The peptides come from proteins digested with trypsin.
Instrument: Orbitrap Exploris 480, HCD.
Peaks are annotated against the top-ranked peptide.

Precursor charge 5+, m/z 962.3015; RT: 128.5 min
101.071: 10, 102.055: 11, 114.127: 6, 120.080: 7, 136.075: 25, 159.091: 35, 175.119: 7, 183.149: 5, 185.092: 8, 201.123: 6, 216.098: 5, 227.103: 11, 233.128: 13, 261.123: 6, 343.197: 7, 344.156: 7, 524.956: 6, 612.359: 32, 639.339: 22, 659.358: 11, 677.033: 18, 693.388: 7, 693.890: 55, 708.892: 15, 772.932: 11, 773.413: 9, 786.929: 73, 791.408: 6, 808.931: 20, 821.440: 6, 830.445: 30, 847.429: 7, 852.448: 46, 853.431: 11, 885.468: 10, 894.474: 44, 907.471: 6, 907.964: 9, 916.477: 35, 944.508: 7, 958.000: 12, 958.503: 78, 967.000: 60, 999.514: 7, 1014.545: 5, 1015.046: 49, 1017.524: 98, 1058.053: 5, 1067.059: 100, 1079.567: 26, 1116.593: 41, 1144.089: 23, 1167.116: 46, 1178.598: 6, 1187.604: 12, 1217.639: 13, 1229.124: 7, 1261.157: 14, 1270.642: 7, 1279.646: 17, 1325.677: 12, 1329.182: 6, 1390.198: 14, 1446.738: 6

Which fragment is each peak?
175.12 [y1 +R] | 659.36 [y12^2+] | 708.89 [y13^2+ +V] | 773.41 [y14^2+ +E] | 808.93 [y15^2+ +A] | 852.45 [y16^2+ +S] | 916.48 [y17^2+ +Q] | 967.00 [y18^2+ +T] | 1017.52 [y19^2+ +T] | 1067.06 [y20^2+ +V] | 1116.59 [y21^2+ +V] | 1167.12 [y22^2+ +T] | 1217.64 [y23^2+ +T] | 1261.16 [y24^2+ +S] | 1325.68 [y25^2+ +E] | 1390.20 [y26^2+ +E] | 1446.74 [y27^2+ +I] | 791.41 [b4] | 612.36 [b5^2+ +K[+304.2071]] | 693.89 [b6^2+ +Y] | 786.93 [b7^2+ +W] | 830.45 [b8^2+ +S] | 894.47 [b9^2+ +Q] | 958.50 [b10^2+ +Q] | 1015.05 [b11^2+ +I] | 1079.57 [b12^2+ +E] | 1144.09 [b13^2+ +E] | 1187.60 [b14^2+ +S] | 907.47 [y17-H2O^2+] | 907.96 [y17-NH3^2+] | 958.00 [y18-H2O^2+] | 1058.05 [y20-H2O^2+] | 821.44 [b8-H2O^2+] | 885.47 [b9-H2O^2+] | 1178.60 [b14-H2O^2+] | 1229.12 [b15-H2O^2+] | 1279.65 [b16-H2O^2+] | 1329.18 [b17-H2O^2+] | 201.12 [internal TV] | 216.10 [internal SQ] | 344.16 [internal SQQ] | 101.07 [imm Q] | 102.06 [imm E] | 136.08 [imm Y] | 159.09 [imm W]

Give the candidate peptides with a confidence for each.
1. [+304.2071]-EELDK[+304.2071]YWSQQIEESTTVVTTQSAEVGAAETTLTELRR, 99%

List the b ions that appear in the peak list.
b4, b5, b6, b7, b8, b9, b10, b11, b12, b13 and b14.

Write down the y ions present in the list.
y1, y12, y13, y14, y15, y16, y17, y18, y19, y20, y21, y22, y23, y24, y25, y26 and y27.

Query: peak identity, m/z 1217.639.
The ion observed at m/z 1217.639 is y23^2+. It represents the last 23 residues (TTVVTTQSAEVGAAETTLTELRR), charge 2+.

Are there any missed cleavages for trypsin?
2, on the C-terminal side of K5 and R36.